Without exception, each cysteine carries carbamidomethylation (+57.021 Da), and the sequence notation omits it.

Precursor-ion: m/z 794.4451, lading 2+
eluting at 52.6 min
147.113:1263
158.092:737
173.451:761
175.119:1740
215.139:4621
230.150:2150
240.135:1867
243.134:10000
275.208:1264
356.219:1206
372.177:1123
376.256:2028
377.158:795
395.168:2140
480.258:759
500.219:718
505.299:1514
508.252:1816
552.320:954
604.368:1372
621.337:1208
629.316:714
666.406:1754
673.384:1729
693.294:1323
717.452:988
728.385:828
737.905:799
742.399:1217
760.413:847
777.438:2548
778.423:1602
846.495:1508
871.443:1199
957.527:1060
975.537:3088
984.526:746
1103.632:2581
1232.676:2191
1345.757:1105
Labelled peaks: 147.113 y1 +K, 275.208 y2 +K, 376.256 y3 +T, 505.299 y4 +E, 604.368 y5 +V, 717.452 y6 +I, 846.495 y7 +E, 975.537 y8 +E, 1103.632 y9 +K, 552.320 y9++, 1232.676 y10 +E, 1345.757 y11 +I, 673.384 y11++, 737.905 y12++ +E, 243.134 b2 +IE, 356.219 b3 +I, 742.399 b6 +EKE, 871.443 b7 +E, 984.526 b8 +I, 957.527 y8-H2O, 215.139 a2, 230.150 internal TK, 372.177 internal EIE
ID: IEIEKEEIVETKK
Confidence: 99%
Not ruled out: -
Calculated mass: 1586.8767 Da; Intensity explained: 67%; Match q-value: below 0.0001; Protein's organism: Fusobacterium nucleatum; Observed mass: 1586.876 Da; Order taken from the database: none

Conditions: Material from Fusobacterium nucleatum subsp. nucleatum ATCC 23726 was analysed. Recorded for this sample: strain: ATCC 23726; material: cells; genome: NZ_CP028109.1. Enzymatic digestion was performed using trypsin. Fragmentation by HCD; spectra measured on Orbitrap Fusion.